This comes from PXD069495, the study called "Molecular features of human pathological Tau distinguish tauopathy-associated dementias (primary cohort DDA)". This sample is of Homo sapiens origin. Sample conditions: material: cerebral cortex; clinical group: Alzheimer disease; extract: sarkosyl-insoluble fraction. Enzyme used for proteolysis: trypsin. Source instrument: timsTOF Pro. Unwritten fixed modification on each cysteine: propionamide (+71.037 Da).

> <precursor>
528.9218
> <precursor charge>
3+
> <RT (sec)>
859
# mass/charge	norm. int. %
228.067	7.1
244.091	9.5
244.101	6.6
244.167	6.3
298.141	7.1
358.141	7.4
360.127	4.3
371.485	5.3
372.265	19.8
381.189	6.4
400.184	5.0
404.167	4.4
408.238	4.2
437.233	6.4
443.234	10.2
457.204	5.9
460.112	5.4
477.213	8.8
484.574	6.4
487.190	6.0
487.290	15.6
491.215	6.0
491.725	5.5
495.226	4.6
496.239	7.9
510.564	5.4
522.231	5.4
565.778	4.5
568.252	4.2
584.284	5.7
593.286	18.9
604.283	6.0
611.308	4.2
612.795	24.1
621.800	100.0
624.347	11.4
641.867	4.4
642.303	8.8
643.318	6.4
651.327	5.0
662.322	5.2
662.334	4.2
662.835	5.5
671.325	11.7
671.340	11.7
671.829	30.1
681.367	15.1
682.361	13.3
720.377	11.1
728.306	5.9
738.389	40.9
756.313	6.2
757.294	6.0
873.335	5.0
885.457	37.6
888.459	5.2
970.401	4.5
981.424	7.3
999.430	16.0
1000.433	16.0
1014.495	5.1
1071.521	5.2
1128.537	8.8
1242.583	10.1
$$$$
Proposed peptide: DQVGGGGEFGGHDKPK (99%)
Error: +6.8 ppm
Explained intensity: 57%
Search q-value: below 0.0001
Protein: Vesicular inhibitory amino acid transporter (SLC32A1, Q9H598)
Measured neutral mass: 1583.744 Da
Residues the ladder does not order: D1-Q2, P15-K16
Peaks accounted for: 244.09 -> b2, 244.17 -> y2, 372.27 -> y3, 381.19 -> internal HDK, 400.18 -> b4, 443.23 -> y8^2, 457.20 -> b5, 487.29 -> y4, 584.28 -> y12-H2O^2, 593.29 -> y12^2, 612.80 -> y13-H2O^2, 621.80 -> y13^2, 624.35 -> y5, 662.32 -> y14-H2O^2, 671.33 -> y14^2, 681.37 -> y6, 720.38 -> y7-H2O, 738.39 -> y7, 885.46 -> y8, 1014.50 -> y9, 1071.52 -> y10, 1128.54 -> y11, 1242.58 -> y13